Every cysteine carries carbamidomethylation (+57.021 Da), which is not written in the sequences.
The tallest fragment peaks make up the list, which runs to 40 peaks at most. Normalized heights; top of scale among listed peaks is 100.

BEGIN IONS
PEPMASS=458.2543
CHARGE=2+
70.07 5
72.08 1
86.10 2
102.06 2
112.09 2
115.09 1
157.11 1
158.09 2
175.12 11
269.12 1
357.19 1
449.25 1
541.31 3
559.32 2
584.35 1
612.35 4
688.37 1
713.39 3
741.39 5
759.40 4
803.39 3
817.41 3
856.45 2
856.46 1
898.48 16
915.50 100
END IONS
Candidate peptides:
- RAELAAER [near certain, 99%]
Modified residues: none
Formula: C37H66N14O13
Monoisotopic mass: 914.4934 Da
Mass error: +0.7 ppm
Matched intensity: 81%
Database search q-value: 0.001
Precursor neutral mass: 914.494 Da
Order not fixed by the main ion series: L4-A5
Peaks accounted for: Imm-L/I = 86.10, Imm-E = 102.06, Imm-R-NH3 = 112.09, y1-H2O = 157.11, y1-NH3 = 158.09, y1 = 175.12, b3 = 357.19, prec-H2O^2 = 449.25, b5 = 541.31, y5 = 559.32, a6 = 584.35, b6 = 612.35, y6 = 688.37, a7 = 713.39, b7 = 741.39, y7 = 759.40, prec = 915.50

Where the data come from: The sample was taken from Enterobacter cloacae. Conditions of this sample: strain: ATCC 23355; material: cell lysate; extract: streptavidin enrichment of click-labelled proteins. Digestion was done with trypsin. Mass spectrometer: Q Exactive Plus. Fragment m/z values are singly charged equivalents where a charge could be assigned, and as recorded otherwise.